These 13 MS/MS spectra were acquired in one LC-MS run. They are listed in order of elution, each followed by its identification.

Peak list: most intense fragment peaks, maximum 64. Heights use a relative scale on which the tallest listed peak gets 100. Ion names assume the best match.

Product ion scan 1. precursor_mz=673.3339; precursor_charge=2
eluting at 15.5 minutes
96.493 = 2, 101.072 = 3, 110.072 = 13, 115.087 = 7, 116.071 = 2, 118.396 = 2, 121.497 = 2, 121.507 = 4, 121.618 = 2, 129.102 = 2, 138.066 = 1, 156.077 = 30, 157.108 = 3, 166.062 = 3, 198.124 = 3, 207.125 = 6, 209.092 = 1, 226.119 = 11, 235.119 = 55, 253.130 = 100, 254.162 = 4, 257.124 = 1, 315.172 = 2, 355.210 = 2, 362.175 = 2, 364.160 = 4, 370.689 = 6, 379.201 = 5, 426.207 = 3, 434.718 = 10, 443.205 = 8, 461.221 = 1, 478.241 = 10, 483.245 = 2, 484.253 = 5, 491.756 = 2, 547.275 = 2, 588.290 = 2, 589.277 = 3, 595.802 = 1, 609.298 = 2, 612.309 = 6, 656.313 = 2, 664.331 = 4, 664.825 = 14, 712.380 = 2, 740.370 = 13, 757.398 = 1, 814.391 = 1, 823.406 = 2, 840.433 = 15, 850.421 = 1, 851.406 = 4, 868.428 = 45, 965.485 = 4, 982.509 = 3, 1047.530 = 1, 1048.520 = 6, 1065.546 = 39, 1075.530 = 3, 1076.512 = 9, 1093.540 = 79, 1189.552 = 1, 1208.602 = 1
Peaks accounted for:
y(1) +H: 156.077
y(2) +P: 253.130
y(4) +PQ: 478.241
y(10): 1189.552
b(2) +RP: 254.162
b(3) +T: 355.210
b(4) +E: 484.253
b(5) +Q: 612.309
b(6) +Q: 740.370
b(6)++: 370.689
b(7) +Q: 868.428
b(7)++: 434.718
b(8) +P: 965.485
b(8)++: 483.245
b(9) +Q: 1093.540
b(9)++: 547.275
b(10)++ +P: 595.802
y(1)-H2O: 138.066
y(2)-H2O: 235.119
y(3)-NH3: 364.160
y(5)-NH3: 589.277
b(6)-NH3++: 362.175
b(7)-H2O: 850.421
b(7)-NH3: 851.406
b(7)-NH3++: 426.207
b(9)-H2O: 1075.530
b(9)-NH3: 1076.512
a(6): 712.380
a(7): 840.433
a(9): 1065.546
precursor-H2O++: 664.331
precursor-NH3++: 664.825
int QP-CO: 198.124
int QP: 226.119
int QQ: 257.124
imm(Q): 101.072
imm(H): 110.072
Best hit: RPTEQQQPQPH [99%]

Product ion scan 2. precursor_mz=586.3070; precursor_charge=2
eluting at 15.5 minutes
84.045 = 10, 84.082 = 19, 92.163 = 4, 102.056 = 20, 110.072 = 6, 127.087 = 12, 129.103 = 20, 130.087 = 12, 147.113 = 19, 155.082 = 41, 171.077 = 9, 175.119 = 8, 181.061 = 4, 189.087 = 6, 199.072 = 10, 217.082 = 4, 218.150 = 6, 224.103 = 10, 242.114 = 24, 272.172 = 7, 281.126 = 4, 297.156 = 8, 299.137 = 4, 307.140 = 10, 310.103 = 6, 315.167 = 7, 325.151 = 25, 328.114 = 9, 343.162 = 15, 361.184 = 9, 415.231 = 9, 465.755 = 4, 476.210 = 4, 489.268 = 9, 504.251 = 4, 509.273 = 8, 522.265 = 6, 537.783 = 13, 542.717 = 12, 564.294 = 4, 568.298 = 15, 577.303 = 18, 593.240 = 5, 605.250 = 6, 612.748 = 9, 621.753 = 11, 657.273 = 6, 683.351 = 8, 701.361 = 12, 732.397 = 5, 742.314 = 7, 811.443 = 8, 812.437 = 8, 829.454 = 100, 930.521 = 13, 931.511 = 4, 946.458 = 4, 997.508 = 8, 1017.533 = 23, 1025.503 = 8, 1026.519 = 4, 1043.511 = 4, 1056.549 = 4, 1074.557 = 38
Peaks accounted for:
y(1) +K: 147.113
y(2) +A: 218.150
y(5) +PSS: 489.268
y(7) +SR: 732.397
y(8) +P: 829.454
y(8)++: 415.231
y(9)++ +T: 465.755
y(10) +S: 1017.533
y(10)++: 509.273
y(11) +G: 1074.557
y(11)++: 537.783
b(2) +PG: 155.082
b(3) +S: 242.114
b(4) +T: 343.162
b(7) +PSR: 683.351
b(11): 1025.503
y(1)-H2O: 129.103
y(1)-NH3: 130.087
y(8)-H2O: 811.443
y(11)-H2O: 1056.549
b(3)-H2O: 224.103
b(4)-H2O: 325.151
b(11)-H2O++: 504.251
a(2): 127.087
a(4): 315.167
a(11): 997.508
precursor-H2O++: 577.303
int ST-H2O: 171.077
int ST: 189.087
imm(K-NH3): 84.082
Best hit: PGSTPSRPSSAK [99%]

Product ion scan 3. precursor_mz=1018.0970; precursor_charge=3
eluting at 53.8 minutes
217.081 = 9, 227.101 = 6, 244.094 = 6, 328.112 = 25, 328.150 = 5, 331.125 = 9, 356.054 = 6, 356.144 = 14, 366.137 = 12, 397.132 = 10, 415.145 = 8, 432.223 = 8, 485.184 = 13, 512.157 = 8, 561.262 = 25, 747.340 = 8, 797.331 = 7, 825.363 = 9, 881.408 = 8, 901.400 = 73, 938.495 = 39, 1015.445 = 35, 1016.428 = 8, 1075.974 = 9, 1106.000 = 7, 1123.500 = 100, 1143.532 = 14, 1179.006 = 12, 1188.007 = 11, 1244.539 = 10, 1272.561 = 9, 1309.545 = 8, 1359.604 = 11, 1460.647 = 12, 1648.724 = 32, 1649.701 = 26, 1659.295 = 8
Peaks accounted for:
y(3) +QER: 432.223
y(4) +E: 561.262
y(7) +PQD: 901.400
y(8) +N: 1015.445
y(9) +K: 1143.532
y(10) +E: 1272.561
y(11) +S: 1359.604
y(12) +T: 1460.647
y(14) +GM: 1648.724
y(15)++ +I: 881.408
y(19)++: 1123.500
y(22)++ +DQE: 1309.545
b(2) +ES: 217.081
b(21)++: 1188.007
b(3)-H2O: 328.112
b(4)-H2O: 415.145
b(21)-H2O++: 1179.006
int EP: 227.101
int DQ: 244.094
int SDQ: 331.125
int EPE: 356.144
int EPEE: 485.184
Best hit: ESESDQEPEEEIGMTSEKNPQDEQER selected as M+2 [99%]

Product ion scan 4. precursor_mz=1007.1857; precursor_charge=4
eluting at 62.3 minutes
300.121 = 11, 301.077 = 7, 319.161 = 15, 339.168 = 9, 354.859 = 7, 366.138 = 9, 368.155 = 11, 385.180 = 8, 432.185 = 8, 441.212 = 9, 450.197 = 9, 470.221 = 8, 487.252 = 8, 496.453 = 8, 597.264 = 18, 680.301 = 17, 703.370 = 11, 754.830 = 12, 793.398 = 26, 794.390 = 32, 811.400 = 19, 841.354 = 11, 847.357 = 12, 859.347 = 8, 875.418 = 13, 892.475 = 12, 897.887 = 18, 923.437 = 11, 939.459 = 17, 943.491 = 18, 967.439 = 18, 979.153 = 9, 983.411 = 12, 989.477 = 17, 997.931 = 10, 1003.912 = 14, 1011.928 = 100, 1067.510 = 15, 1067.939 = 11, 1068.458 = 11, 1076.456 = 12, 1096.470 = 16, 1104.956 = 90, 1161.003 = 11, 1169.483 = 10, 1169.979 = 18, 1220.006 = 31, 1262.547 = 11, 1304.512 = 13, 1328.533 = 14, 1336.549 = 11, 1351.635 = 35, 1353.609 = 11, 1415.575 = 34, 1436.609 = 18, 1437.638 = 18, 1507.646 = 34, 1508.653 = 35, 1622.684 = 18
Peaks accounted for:
y(3) +DGK: 319.161
y(6) +RVE: 703.370
y(8) +GD: 875.418
y(11) +EEE: 1262.547
y(13) +SS: 1436.609
y(14) +A: 1507.646
y(15) +D: 1622.684
y(16)++ +A: 847.357
y(17)++ +T: 897.887
y(19)++ +GN: 983.411
y(20)++ +G: 1011.928
y(21)++ +E: 1076.456
y(22)++ +G: 1104.956
y(23)++ +E: 1169.483
y(24)++ +T: 1220.006
b(5): 597.264
b(7) +TI: 811.400
b(8) +Q: 939.459
b(9) +Q: 1067.510
y(21)-NH3++: 1067.939
b(6)-H2O: 680.301
b(7)-H2O: 793.398
b(12)-H2O: 1351.635
int QQQ: 385.180
int TGYQ: 450.197
y(23)++ iso1: 1169.979
y(14) iso1: 1508.653
Best hit: FTGYQTIQQQSSSETEGEGGNTADASSEEEGDRVEDGK selected as M+2 [98%]

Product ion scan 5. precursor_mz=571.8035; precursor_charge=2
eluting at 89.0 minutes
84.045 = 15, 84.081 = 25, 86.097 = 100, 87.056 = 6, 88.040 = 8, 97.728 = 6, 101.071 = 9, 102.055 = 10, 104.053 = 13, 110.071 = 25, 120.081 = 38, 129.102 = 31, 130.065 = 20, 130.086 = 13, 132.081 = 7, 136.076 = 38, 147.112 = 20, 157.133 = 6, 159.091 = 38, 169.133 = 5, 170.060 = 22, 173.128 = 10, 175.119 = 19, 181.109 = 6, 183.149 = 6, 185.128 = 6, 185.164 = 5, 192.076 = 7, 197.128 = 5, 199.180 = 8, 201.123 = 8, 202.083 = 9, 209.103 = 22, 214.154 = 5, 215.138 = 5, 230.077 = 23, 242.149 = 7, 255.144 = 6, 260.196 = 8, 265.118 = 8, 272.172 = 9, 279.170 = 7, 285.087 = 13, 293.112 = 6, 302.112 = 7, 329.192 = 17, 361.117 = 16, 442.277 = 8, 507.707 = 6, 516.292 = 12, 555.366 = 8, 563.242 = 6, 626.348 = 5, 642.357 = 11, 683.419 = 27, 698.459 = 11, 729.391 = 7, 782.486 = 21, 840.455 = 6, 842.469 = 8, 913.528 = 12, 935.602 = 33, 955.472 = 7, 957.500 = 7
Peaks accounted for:
y(1) +R: 175.119
y(2) +P: 272.172
y(3) +G: 329.192
y(4) +L: 442.277
y(5) +L: 555.366
y(6) +Q: 683.419
y(7) +V: 782.486
y(8) +M: 913.528
b(2) +ND: 230.077
b(3) +M: 361.117
y(2)-NH3: 255.144
a(1): 87.056
a(2): 202.083
imm(Q-NH3): 84.045
imm(L/I): 86.097
imm(D): 88.040
imm(Q): 101.071
imm(M): 104.053
Best hit: NDMVQLLGPR [99%]

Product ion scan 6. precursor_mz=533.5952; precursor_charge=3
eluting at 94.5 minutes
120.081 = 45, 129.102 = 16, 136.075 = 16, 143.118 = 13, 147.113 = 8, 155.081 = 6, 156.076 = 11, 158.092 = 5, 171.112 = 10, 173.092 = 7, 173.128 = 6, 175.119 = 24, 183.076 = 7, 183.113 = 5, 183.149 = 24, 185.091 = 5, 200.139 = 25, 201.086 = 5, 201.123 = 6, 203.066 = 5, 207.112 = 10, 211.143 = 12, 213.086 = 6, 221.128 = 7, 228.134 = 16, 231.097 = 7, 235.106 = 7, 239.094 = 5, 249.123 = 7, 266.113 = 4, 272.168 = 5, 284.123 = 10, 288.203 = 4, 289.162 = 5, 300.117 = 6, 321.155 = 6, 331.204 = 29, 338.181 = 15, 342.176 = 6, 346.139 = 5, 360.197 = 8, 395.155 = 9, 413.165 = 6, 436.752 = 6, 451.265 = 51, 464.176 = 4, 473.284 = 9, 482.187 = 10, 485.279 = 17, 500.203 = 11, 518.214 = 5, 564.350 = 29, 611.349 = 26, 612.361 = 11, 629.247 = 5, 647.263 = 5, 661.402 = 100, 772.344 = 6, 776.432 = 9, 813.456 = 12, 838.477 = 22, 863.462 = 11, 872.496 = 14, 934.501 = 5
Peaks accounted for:
y(1) +R: 175.119
y(2) +Y: 338.181
y(3) +L: 451.265
y(4) +I: 564.350
y(5) +P: 661.402
y(5)++: 331.204
y(6) +D: 776.432
y(7) +S: 863.462
y(8) +A: 934.501
b(2) +EA: 201.086
y(1)-NH3: 158.092
y(2)-NH3: 321.155
b(2)-H2O: 183.076
b(3)-H2O: 284.123
b(4)-H2O: 413.165
b(5)-H2O: 500.203
b(6)-H2O: 647.263
a(2): 173.092
int PI-CO: 183.149
int DP-CO: 185.091
int SD: 203.066
int SF-CO: 207.112
int PI: 211.143
int DP: 213.086
int TE: 231.097
int SF: 235.106
int SDP: 300.117
imm(F): 120.081
imm(Y): 136.075
Best hit: EATESFASDPILYR [99%]

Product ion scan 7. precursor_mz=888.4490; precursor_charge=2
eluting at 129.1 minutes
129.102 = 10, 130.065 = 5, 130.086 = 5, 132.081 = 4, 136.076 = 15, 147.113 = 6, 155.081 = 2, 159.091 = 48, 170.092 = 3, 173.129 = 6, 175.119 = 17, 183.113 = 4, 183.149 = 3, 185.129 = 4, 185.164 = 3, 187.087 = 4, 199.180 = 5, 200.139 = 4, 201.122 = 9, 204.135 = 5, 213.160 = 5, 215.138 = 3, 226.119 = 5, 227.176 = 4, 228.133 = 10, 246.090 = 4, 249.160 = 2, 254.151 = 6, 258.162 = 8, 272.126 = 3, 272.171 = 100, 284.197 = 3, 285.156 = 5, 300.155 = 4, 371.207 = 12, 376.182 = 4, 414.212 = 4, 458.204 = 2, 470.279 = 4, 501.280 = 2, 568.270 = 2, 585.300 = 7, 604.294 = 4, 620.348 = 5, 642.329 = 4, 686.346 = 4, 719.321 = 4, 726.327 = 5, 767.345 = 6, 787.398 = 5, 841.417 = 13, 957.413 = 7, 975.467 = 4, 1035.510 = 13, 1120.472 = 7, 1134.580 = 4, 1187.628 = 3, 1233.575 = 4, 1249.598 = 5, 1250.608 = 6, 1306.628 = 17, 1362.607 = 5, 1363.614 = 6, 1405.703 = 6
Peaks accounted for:
y(1) +R: 175.119
y(2) +P: 272.171
y(5) +PTD: 585.300
y(6) +T: 686.346
y(7) +T: 787.398
y(9) +FT: 1035.510
y(10) +V: 1134.580
y(11) +D: 1249.598
y(12) +G: 1306.628
y(13) +V: 1405.703
b(2) +LA: 185.129
b(3) +W: 371.207
b(4) +V: 470.279
b(6) +GD: 642.329
y(5)-NH3: 568.270
int VGD: 272.126
int TTP: 300.155
int AWVG: 414.212
int WVGD: 458.204
imm(W): 159.091
y(11) iso1: 1250.608
Best hit: LAWVGDVFTTTPTDPR [99%]

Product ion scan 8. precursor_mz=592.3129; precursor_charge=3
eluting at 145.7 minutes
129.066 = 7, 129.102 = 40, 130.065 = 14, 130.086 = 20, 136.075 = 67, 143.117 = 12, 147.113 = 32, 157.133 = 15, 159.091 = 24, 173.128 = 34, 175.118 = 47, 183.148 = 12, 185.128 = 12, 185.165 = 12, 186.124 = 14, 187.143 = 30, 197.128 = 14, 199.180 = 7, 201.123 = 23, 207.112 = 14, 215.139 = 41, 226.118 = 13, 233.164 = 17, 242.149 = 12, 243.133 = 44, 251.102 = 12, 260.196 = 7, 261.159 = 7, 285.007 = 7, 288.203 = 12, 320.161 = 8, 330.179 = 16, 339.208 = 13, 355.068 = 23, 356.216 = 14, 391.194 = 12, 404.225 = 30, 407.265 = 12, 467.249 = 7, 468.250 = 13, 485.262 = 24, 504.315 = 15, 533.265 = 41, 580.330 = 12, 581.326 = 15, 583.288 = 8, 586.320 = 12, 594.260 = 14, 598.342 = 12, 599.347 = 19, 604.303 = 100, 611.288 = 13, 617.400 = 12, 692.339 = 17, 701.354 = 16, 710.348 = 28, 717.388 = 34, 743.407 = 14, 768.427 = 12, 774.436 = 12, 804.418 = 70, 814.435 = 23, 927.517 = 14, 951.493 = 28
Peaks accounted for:
y(1) +R: 175.118
y(3) +TQ: 404.225
y(4) +E: 533.265
y(5) +A: 604.303
y(6) +L: 717.388
y(7) +S: 804.418
y(8) +F: 951.493
b(3) +QYV: 391.194
b(5) +YG: 611.288
b(6) +V: 710.348
y(8)-H2O++: 467.249
y(14)-H2O++: 814.435
b(5)-NH3: 594.260
b(6)-H2O: 692.339
a(5): 583.288
int VYG: 320.161
imm(Y): 136.075
Best hit: QYVYGVLFSLAETQR selected as M+1 [99%]

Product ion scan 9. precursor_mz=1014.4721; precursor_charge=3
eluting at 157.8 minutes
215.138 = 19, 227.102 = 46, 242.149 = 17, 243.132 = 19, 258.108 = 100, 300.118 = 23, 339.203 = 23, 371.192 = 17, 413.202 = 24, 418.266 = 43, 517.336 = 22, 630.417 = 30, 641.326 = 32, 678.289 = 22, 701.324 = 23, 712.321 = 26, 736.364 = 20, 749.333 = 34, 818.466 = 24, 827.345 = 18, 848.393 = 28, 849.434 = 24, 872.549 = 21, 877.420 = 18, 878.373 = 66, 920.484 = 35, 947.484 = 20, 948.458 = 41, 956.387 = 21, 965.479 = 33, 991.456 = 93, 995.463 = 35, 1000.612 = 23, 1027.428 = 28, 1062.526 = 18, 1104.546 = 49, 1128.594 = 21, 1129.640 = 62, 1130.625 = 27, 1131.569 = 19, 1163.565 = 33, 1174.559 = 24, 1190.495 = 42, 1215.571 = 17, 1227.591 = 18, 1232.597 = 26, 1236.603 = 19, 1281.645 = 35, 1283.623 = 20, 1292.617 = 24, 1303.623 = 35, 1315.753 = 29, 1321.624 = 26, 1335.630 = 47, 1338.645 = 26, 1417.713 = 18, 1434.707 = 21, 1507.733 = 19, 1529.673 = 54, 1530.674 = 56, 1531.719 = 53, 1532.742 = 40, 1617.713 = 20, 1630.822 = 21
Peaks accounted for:
y(6): 712.321
y(7) +D: 827.345
y(8) +E: 956.387
y(9) +A: 1027.428
y(10) +Y: 1190.495
y(13) +PEI: 1529.673
b(6): 701.324
b(7) +F: 848.393
b(8) +F: 995.463
b(10) +IQ: 1236.603
y(13) iso1: 1530.674
Best hit: TDHLYAFFIQWSPEIYAEDSGEYTR selected as M+3 [90%]

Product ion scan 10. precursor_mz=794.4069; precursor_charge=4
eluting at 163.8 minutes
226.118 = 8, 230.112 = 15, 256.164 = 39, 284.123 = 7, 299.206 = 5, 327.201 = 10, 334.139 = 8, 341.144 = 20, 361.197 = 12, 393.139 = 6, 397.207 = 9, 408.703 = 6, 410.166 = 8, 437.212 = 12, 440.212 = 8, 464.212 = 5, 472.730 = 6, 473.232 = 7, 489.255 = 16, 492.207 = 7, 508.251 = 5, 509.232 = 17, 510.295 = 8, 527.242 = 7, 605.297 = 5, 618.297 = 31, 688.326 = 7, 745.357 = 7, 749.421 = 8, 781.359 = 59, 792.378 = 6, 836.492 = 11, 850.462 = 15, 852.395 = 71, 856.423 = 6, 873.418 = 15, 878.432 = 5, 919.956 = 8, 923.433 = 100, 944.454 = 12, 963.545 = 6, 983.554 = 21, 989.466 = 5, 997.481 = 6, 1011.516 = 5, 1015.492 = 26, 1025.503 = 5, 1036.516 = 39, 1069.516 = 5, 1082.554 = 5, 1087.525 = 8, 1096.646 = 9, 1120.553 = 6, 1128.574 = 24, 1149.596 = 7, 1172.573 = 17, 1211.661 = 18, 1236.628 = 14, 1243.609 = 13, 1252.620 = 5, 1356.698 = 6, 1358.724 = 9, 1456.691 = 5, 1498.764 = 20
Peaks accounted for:
y(2) +WR: 361.197
y(3) +Q: 489.255
y(4) +E: 618.297
y(5) +Y: 781.359
y(6) +A: 852.395
y(7) +A: 923.433
y(8) +L: 1036.516
y(9) +L: 1149.596
y(10) +S: 1236.628
y(19)++: 1087.525
b(3) +AAL: 256.164
b(4) +A: 327.201
b(13): 1252.620
b(15) +VF: 1498.764
b(19)++: 919.956
a(4): 299.206
int PDA: 284.123
int TTM: 334.139
int PDAG: 341.144
int PDAGV: 440.212
int AYEQ: 492.207
int PDAGVS: 527.242
Best hit: AALAGGTTMILDHVFPDAGVSLLAAYEQWR selected as M+1 [99%]

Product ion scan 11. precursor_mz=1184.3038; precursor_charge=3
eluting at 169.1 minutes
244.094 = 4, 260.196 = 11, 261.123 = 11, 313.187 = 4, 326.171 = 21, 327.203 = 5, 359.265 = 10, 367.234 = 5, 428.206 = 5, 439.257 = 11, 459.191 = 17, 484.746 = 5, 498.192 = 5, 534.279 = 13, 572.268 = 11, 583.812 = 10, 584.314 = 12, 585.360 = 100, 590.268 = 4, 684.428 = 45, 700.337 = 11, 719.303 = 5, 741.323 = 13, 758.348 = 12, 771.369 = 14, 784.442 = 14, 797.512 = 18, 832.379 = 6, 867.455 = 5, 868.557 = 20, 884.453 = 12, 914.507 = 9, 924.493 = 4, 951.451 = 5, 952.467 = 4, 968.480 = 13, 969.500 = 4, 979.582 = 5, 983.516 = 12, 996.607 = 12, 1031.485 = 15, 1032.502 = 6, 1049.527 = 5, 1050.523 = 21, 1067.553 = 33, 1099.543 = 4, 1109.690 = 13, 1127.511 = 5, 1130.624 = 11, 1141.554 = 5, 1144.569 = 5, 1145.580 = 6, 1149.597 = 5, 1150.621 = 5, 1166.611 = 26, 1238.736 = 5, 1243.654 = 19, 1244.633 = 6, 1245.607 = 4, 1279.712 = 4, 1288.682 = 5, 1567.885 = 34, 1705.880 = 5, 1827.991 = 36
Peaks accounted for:
y(2) +LK: 260.196
y(3) +V: 359.265
y(5) +PE: 585.360
y(6) +V: 684.428
y(7) +I: 797.512
y(8) +A: 868.557
y(9) +Q: 996.607
y(10) +L: 1109.690
y(11) +E: 1238.736
y(14) +PTM: 1567.885
y(14)++: 784.442
y(16) +PY: 1827.991
y(16)++: 914.507
b(7): 758.348
b(9) +PL: 968.480
b(10) +V: 1067.553
b(11) +V: 1166.611
b(12) +L: 1279.712
y(9)-NH3: 979.582
b(7)-NH3: 741.323
b(9)-NH3: 951.451
b(10)-NH3: 1050.523
b(11)-NH3: 1149.597
b(16)-NH3: 1705.880
int PY: 261.123
int LQA: 313.187
int VPE: 326.171
int VLN: 327.203
int IVPE: 439.257
int PTME: 459.191
int PYPTM: 590.268
int PTMELQ: 700.337
int PYPTME: 719.303
Best hit: FLGPDNNPLVVLNLSEPYPTMELQAIVPEVLK selected as M+1 [90%]; FLGPDNNPLVVLN(+0.98)LSEPYPTMELQAIVPEVLK [5%]
Deamidation and a 13C precursor both add about 1 Da.

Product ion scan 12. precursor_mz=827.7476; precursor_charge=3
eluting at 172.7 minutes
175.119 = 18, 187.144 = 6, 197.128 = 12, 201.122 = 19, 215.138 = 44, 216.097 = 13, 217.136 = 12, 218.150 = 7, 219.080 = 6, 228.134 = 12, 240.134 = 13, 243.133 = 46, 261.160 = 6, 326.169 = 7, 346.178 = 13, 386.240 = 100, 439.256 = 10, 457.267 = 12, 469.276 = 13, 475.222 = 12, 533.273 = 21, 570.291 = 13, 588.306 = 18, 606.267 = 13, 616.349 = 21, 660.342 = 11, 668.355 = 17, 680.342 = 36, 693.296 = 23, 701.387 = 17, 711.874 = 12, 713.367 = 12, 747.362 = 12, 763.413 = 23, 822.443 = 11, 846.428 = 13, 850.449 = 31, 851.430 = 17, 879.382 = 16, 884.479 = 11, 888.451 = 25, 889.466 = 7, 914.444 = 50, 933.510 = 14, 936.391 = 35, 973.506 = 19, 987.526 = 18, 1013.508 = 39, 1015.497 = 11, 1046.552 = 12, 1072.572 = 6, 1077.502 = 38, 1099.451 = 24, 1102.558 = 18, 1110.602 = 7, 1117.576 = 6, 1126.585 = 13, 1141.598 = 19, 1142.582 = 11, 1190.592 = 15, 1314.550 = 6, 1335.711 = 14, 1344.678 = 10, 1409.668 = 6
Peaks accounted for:
y(2) +AK: 218.150
y(4) +PA: 386.240
y(5) +M(+15.99): 533.273
y(6) +F: 680.342
y(8) +SF: 914.444
y(9) +Y: 1077.502
y(10) +L: 1190.592
b(2) +LE: 243.133
b(4) +IT: 457.267
b(5) +M: 588.306
b(6) +L: 701.387
b(9) +SQG: 973.506
b(10) +V: 1072.572
y(2)-NH3: 201.122
y(5)-CH4SO: 469.276
y(6)-CH4SO: 616.349
y(7)-CH4SO: 763.413
y(8)-CH4SO: 850.449
y(9)-CH4SO: 1013.508
y(10)-CH4SO: 1126.585
b(4)-H2O: 439.256
b(5)-H2O: 570.291
b(11)-H2O: 1141.598
b(11)-NH3: 1142.582
a(2): 215.138
int SQ: 216.097
int SM: 219.080
int PAA: 240.134
int ITM: 346.178
int EITM: 475.222
Best hit: LEITMLSQGVSMLYSFFM(+15.99)PAAK selected as M+1 [99%]

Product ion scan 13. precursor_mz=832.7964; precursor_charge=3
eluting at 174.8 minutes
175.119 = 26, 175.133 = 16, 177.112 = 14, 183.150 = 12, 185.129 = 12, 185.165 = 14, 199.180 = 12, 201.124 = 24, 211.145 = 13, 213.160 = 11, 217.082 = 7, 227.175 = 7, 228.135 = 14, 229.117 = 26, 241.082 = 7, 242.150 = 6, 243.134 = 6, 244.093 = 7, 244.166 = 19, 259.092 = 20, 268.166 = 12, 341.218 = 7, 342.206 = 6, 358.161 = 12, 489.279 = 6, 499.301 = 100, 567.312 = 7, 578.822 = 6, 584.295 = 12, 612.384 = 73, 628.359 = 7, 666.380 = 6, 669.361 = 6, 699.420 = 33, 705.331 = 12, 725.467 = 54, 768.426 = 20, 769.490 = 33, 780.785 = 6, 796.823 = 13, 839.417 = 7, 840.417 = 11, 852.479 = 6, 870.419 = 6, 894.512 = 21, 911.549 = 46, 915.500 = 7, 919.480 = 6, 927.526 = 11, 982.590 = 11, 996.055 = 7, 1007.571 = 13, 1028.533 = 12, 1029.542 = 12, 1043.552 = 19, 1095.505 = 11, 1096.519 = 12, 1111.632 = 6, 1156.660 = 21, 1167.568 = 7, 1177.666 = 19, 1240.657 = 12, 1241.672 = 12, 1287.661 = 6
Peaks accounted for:
y(1) +R: 175.119
y(5): 499.301
y(6) +L: 612.384
y(7) +L: 725.467
y(8) +W: 911.549
y(9) +A: 982.590
y(10) +E: 1111.632
y(11) +E: 1240.657
b(3) +AVG: 228.135
b(8): 669.361
b(9) +V: 768.426
b(10) +F: 915.500
b(11) +Q: 1043.552
y(8)-NH3: 894.512
int LP-CO: 183.150
int LA: 185.129
int LV-CO: 185.165
int LL-CO: 199.180
int EV-CO: 201.124
int LP: 211.145
int LV: 213.160
int LL: 227.175
int EV: 229.117
int EE-H2O: 241.082
int QL: 242.150
int EE: 259.092
int PAV: 268.166
int QLV: 341.218
int VEE: 358.161
Best hit: AVGAGLAEVFQLVEEAWLLPAVGR selected as M+1 [99%]

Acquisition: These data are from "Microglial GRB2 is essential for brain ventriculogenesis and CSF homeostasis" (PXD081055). The sample under study is from Mus musculus. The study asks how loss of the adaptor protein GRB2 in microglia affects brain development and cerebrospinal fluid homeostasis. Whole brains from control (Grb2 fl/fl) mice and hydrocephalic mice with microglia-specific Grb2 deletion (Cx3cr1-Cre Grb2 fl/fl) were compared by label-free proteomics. Conditions of this sample: material: whole brain; genotype: wild type (Grb2 fl/fl control). The proteins underwent trypsin digestion. Spectra were acquired by HCD fragmentation; the instrument was Q Exactive Plus.